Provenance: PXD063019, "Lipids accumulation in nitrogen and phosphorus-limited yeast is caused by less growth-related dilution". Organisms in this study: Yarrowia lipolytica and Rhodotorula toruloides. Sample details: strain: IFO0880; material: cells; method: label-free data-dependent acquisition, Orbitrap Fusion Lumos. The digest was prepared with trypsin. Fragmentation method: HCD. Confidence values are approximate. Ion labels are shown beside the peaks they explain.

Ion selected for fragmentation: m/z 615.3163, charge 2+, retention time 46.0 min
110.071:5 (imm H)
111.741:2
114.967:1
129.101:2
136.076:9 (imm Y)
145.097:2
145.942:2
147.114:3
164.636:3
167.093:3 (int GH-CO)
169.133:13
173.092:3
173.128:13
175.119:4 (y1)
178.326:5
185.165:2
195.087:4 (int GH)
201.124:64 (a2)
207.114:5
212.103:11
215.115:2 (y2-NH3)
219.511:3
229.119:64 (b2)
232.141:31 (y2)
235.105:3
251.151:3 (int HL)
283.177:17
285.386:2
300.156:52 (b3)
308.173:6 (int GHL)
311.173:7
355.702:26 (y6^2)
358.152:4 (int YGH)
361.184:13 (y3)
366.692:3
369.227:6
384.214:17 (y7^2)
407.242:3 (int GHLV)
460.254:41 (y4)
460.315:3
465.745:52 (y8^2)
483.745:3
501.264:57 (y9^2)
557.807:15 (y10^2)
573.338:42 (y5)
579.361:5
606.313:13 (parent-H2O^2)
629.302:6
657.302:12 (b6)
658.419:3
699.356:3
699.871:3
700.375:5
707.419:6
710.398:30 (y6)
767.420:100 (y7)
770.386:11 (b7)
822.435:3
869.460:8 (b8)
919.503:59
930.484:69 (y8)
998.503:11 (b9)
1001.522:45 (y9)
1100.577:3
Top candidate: DLAYGHLVEGR (99%)
Mods: none | Elemental formula: C54H84N16O17 | Calculated monoisotopic mass: 1228.6200 Da | Error: -1.6 ppm | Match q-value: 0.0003 | Precursor neutral mass: 1228.618 Da | Residues the ladder does not order: none